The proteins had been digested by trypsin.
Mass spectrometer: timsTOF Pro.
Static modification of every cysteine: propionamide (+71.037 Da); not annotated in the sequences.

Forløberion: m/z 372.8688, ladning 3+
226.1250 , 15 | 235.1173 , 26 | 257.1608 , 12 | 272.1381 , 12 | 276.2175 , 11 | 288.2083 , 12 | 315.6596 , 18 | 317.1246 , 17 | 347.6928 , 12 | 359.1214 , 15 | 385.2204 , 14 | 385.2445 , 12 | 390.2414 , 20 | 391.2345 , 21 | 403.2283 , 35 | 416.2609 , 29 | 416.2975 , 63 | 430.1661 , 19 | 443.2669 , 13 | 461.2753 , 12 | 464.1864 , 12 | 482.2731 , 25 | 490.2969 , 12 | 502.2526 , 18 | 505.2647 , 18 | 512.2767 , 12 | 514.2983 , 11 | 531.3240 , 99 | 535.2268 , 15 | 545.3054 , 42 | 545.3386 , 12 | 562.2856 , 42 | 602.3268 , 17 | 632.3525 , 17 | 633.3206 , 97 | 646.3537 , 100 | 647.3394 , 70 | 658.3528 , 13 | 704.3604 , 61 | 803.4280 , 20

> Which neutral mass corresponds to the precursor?
It comes to 1115.585 Da, via (m/z − 1.00728) × 3.

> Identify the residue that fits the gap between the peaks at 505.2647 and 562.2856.
The gap equals 57.0209 and corresponds to glycine (G), which has a residue mass of 57.0215.

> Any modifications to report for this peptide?
No, none to report.

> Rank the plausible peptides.
LAEVAAGDDKK (99%)

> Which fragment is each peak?
y3+ +DKK	390.24
y4+ +D	505.26
y5+ +G	562.29
y6+ +A	633.32
y7+ +A	704.36
y8+ +V	803.43
y10++ +AE	502.25
internal-AGDD	359.12

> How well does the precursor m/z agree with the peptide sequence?
That is an error of +2.1 ppm, since the calculated m/z is 372.8680.

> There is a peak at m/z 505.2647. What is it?
The ion y4+ gives the peak at m/z 505.2647; it corresponds to the last 4 residues (DDKK), charge 1+.

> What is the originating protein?
14-3-3 protein zeta/delta (YWHAZ, P63104), residues 129 to 139.